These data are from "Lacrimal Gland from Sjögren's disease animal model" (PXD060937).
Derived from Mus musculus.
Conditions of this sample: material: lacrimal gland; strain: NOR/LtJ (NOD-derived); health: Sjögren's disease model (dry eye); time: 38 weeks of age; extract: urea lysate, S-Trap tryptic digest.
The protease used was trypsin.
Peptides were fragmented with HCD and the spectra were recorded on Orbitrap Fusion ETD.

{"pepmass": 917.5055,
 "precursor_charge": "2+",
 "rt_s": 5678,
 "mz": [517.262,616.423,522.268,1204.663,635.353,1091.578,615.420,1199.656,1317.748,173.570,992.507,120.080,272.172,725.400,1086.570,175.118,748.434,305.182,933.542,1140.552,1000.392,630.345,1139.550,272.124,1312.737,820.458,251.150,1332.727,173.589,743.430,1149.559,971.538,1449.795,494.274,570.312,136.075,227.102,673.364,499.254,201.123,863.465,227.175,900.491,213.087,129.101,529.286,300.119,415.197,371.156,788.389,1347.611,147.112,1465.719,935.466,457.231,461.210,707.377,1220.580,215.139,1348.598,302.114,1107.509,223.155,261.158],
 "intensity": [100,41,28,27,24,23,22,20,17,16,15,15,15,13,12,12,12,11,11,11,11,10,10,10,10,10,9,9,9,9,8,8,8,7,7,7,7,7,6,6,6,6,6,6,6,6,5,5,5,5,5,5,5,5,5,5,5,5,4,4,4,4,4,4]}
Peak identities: 147.112: y1, 305.182: y3, 517.262: y5, 630.345: y6, 743.430: y7, 971.538: y9, 1086.570: y10, 1199.656: y11, 1312.737: y12, 1449.795: y13, 725.400: y13++, 272.124: b3, 522.268: b5, 635.353: b6, 748.434: b7, 863.465: b8, 992.507: b9, 1091.578: b10, 1204.663: b11, 1317.748: b12, 129.101: y1-H2O, 201.123: y2-NH3, 499.254: y5-H2O, 494.274: a5, 213.087: int PD, 223.155: int IH-CO, 227.175: int LI, 251.150: int IH, 300.119: int PDS, 371.156: int PDSA, 457.231: int IDEV
Putative peptide: N(deam)GVIHLIDEVLIPDSAK
Confidence: 98%
Modifications: deamidation on N1
Chemical formula: C82H136N20O27
Calculated mass: 1832.9884 Da
Precursor error: +4.4 ppm
Cleavages seen: 12 of 16
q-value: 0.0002